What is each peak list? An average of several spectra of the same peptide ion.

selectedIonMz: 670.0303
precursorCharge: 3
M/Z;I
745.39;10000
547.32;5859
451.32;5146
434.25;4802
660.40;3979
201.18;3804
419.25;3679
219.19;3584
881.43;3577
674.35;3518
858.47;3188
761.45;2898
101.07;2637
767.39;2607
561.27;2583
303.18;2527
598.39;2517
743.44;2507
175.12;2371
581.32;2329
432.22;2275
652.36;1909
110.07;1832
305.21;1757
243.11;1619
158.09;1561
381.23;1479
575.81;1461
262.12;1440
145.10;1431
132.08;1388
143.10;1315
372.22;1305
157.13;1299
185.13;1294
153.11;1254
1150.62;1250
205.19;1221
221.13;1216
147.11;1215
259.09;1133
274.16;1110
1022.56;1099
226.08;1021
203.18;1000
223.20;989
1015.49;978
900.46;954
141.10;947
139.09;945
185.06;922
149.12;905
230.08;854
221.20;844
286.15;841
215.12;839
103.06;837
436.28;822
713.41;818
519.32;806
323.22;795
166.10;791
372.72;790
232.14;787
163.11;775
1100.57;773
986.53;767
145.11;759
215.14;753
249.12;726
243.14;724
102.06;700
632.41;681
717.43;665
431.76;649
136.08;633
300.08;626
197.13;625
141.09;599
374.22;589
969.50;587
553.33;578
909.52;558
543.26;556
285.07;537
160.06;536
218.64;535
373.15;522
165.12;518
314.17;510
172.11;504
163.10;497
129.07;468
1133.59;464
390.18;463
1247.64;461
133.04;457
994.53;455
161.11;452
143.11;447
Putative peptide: (itraq8)-NQLTFNQIALEEAGR 99%
Mods: an iTRAQ 8-plex tag on the N-terminus | Chemical formula: C80[13C]7H142N25[15N]O28 | Matched intensity: 43% | Cleavages seen: 14 of 14 | Residues the ladder does not order: none
Fragment annotation: 175.12 [y1] | 232.14 [y2] | 303.18 [y3] | 432.22 [y4] | 561.27 [y5] | 674.35 [y6] | 745.39 [y7] | 858.47 [y8] | 986.53 [y9] | 1100.57 [y10] | 1247.64 [y11] | 419.25 [b1] | 547.32 [b2] | 660.40 [b3] | 761.45 [b4] | 1022.56 [b6] | 1150.62 [b7] | 158.09 [y1-NH3] | 215.12 [y2-NH3] | 286.15 [y3-NH3] | 543.26 [y5-H2O] | 969.50 [y9-NH3] | 743.44 [b4-H2O] | 1133.59 [b7-NH3] | 519.32 [a2] | 632.41 [a3] | 314.17 [ALE internal] | 390.18 [FNQ internal] | 101.07 [immonium Q] | 102.06 [immonium E] | 305.21 [tag ion]

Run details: The sample was taken from Escherichia coli. Ions fragmented via HCD.